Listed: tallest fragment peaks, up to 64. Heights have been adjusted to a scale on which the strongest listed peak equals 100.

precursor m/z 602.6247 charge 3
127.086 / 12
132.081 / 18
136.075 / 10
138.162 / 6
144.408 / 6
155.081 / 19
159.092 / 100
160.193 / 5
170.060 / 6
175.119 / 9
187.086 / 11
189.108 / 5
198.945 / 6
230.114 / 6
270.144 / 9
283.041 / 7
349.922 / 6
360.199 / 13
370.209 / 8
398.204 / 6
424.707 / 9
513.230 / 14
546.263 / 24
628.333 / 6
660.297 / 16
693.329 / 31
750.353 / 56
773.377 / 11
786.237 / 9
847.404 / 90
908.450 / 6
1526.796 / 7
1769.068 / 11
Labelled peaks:
y1 +R	175.119
y3 +NA	360.199
y5 +GE	546.263
y6 +F	693.329
y7 +G	750.353
y8 +P	847.404
b6	513.230
b7 +F	660.297
b8 +L	773.377
int. PG-CO	127.086
int. PG	155.081
int. ATG	230.114
int. PAT	270.144
int. PATGA	398.204
imm(W)	159.092
Leading candidate: DPATGAFLWPGFGENAR (0.99)
Mods: none
Elemental formula: C83H116N22O24
Calculated monoisotopic mass: 1804.8533 Da
Explained intensity: 74%
Backbone bonds with an ion: 9 of 16
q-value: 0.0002
Precursor neutral mass: 1804.852 Da
Residues the ladder does not order: D1-A6, G13-E14, N15-A16

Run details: Sample species: Sparus aurata. Sample conditions: material: liver; trial: net handling; time: 45 days. enzyme=trypsin. MS/MS acquired on Q Exactive.